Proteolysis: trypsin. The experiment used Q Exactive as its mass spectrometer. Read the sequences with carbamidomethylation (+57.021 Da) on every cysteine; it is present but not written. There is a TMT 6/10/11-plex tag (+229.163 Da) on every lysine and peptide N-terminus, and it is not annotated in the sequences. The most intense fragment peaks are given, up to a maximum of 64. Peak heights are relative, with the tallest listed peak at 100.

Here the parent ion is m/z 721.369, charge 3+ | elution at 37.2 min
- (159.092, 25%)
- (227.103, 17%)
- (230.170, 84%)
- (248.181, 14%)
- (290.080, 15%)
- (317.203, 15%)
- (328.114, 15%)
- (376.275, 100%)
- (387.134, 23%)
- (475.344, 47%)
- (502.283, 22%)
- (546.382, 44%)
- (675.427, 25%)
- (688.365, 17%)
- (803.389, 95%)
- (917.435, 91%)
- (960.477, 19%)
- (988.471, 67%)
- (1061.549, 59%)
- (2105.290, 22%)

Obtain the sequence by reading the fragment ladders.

Precursor m/z 721.369 at 3+ works out to 2161.085 Da neutral mass.

y ladder as read from the C-terminus, with water plus a proton (19.018) as the base:
y1 376.275: +357.257 = K(+229.16)
y2 475.344: +99.069 = V
y3 546.382: +71.038 = A
y4 675.427: +129.045 = E
y? 1061.549: +386.122 = a stretch of undetermined residues
The last y ion falls 1100.54 short of MH+, which corresponds to a stretch of undetermined residues

Beginning at a proton (1.007), read the b ions from the N-terminus:
b1 317.203: +316.196 = S with the terminal +229.16
b3 502.283: +185.080 = a mass that would fit A + N, or G + Q
b4 688.365: +186.082 = W
b5 803.389: +115.024 = D
b6 917.435: +114.046 = N
b7 988.471: +71.036 = A

b 988.471 plus y 1061.549 differs from the neutral mass plus two protons by 113.08 = L/I

Together the steps give S<gap 185.080>WDNAL<gap 386.122>EAVK, with each open stretch written as its mass. I and L are not distinguished.

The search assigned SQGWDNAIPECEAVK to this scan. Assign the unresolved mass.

- QG: calculated 185.080, observed 185.080
- PEC(cam): calculated 386.126, observed 386.122
Whole peptide: calculated 2161.088 Da, measured 2161.085.

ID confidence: very high, 99%
Labelled peaks:
159.092,imm. W
227.103,int PE
230.170,whole tag
290.080,int EC
317.203,b1
376.275,y1
387.134,int PEC
475.344,y2
502.283,b3
546.382,y3
675.427,y4
688.365,b4
803.389,b5
917.435,b6
960.477,a7
988.471,b7
1061.549,y7